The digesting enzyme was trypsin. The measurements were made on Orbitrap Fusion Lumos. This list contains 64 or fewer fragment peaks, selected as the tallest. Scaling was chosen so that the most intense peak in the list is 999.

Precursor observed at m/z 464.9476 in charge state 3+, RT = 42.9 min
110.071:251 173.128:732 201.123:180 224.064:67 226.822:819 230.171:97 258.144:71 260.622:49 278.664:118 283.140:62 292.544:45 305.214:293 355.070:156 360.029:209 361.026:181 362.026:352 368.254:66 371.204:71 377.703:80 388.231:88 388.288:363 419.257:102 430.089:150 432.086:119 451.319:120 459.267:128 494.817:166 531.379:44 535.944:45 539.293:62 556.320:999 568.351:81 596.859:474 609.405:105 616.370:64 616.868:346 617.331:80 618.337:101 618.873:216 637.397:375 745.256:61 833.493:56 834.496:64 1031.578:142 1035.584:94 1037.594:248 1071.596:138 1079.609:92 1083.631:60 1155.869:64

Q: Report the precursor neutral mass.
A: The value is 1391.821 Da, the product of (m/z − 1.00728) and 3.

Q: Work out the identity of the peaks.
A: y4 at 388.231, y5 at 459.267, y6 at 556.320, y6++ at 278.664, y7++ at 494.817, y8++ at 568.351, y9++ at 596.859, b2 at 201.123, b3 at 258.144, b5++ at 419.257, y4-NH3 at 371.204, y6-NH3 at 539.293, a2 at 173.128, internal PAGG at 283.140, internal GFK(tmtpro) at 637.397, intact tag at 305.214

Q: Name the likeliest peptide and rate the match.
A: TVGFK(tmtpro)PAGGVR
Match confidence: very strong
Not ruled out: -

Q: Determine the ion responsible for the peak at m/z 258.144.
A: m/z 258.144 is assigned as b3, that is, the first 3 residues (TVG), charge 1+.

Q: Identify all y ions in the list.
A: y4, y5, y6, y7, y8 and y9.

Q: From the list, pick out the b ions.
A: b2, b3 and b5.

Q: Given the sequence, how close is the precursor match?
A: Since the calculated m/z is 464.9476, the error works out to 0.0 ppm.